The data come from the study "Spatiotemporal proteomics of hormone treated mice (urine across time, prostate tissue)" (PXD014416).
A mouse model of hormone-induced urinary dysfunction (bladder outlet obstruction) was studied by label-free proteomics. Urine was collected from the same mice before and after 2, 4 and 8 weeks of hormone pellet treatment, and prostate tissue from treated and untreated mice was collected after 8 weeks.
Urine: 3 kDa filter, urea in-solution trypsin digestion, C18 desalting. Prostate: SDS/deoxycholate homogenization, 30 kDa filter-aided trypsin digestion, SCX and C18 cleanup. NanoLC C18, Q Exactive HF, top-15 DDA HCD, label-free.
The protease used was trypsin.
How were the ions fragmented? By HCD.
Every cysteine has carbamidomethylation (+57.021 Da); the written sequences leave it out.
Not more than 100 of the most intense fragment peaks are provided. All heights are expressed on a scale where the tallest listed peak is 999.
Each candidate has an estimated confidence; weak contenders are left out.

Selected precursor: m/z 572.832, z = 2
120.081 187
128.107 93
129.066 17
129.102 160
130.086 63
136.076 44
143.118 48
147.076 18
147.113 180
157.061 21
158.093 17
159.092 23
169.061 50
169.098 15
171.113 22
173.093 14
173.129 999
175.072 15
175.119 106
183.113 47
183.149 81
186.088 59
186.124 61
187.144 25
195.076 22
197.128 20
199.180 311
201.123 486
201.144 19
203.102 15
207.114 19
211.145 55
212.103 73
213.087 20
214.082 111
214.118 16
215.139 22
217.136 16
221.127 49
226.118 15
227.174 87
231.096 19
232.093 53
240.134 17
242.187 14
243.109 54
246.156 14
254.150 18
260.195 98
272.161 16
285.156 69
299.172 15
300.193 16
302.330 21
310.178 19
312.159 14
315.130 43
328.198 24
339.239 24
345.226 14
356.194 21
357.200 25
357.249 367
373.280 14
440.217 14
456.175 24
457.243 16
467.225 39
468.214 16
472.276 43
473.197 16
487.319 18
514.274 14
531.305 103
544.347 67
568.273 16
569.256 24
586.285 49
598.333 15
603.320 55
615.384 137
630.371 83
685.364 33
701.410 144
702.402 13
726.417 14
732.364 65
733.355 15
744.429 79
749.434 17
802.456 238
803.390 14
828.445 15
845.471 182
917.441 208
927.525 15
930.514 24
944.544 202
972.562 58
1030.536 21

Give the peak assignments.
147.113 is y1 | 260.195 is y2 | 373.280 is y3 | 487.319 is y4 | 544.347 is y5 | 615.384 is y6 | 744.429 is y7 | 845.471 is y8 | 944.544 is y9 | 201.123 is b2 | 300.193 is b3 | 129.102 is y1-H2O | 130.086 is y1-NH3 | 242.187 is y2-H2O | 726.417 is y7-H2O | 828.445 is y8-NH3 | 927.525 is y9-NH3 | 183.113 is b2-H2O | 173.129 is a2 | 243.109 is int AGN | 285.156 is int GNL | 356.194 is int AGNL

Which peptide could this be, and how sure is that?
TVVTEAGNLLK [99%]
Probable co-eluting peptide: SSGLTAVWVAR (2+, m/z 573.82): 175.072 is b2 | 175.119 is y1 | 232.093 is b3 | 246.156 is y2 | 345.226 is y3 | 531.305 is y4 | 630.371 is y5 | 701.410 is y6 | 802.456 is y7 | 972.562 is y9